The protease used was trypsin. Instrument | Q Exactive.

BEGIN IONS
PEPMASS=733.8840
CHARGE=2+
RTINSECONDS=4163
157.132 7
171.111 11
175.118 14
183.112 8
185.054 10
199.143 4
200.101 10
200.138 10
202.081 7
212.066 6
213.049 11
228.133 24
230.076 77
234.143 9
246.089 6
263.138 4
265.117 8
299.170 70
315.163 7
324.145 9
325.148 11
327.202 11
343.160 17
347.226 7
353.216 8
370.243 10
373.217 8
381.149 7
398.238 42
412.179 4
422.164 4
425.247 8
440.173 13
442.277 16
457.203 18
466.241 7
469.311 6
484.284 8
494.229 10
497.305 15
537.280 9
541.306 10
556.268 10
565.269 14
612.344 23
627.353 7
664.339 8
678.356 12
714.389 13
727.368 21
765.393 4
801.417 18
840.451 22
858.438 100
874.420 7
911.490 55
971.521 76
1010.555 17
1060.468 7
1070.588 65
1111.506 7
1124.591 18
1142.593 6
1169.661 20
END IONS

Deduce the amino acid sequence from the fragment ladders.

Precursor m/z 733.8840 at 2+ works out to 1465.753 Da neutral mass.

Series: y; read from: C-terminus; start: water plus a proton (19.018):
y2 234.143: +215.125 = tentatively K + S, order unknown
y3 347.226: +113.083 = L/I
y4 484.284: +137.058 = H
y5 541.306: +57.022 = G
y6 612.344: +71.038 = A
y7 727.368: +115.024 = D
y8 840.451: +113.083 = L/I
y9 911.490: +71.039 = A
y10 1010.555: +99.065 = V
y11 1124.591: +114.036 = N
How far from the last y ion to MH+? 342.17 = tentatively R + W, order unknown

In the b series, reading runs from the N-terminus and begins at a proton (1.007):
b2 230.076: +229.069 = tentatively D + N, order unknown
b3 343.160: +113.084 = L/I
b4 457.203: +114.043 = N
b5 556.268: +99.065 = V

The steps fix {229.069}LNVALDAGHL{215.125}, where a mass stands for residues that they leave open. Read L as L or I.

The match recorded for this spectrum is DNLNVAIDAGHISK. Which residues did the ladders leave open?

DN accounts for the 229.069 gap (calc. 229.070).
SK accounts for the 215.125 gap (calc. 215.127).
Total: 1465.753 Da calculated, 1465.753 Da from the precursor.

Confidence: 99%
Peaks accounted for:
202.08,a2
212.07,b2-H2O
213.05,b2-NH3
230.08,b2
234.14,y2
315.16,a3
325.15,b3-H2O
327.20,int LNV
343.16,b3
347.23,y3
381.15,int DAGH
398.24,int LNVA
440.17,b4-NH3
457.20,b4
484.28,y4
541.31,y5
556.27,b5
612.34,y6
727.37,y7
840.45,y8
911.49,y9
1010.56,y10
1124.59,y11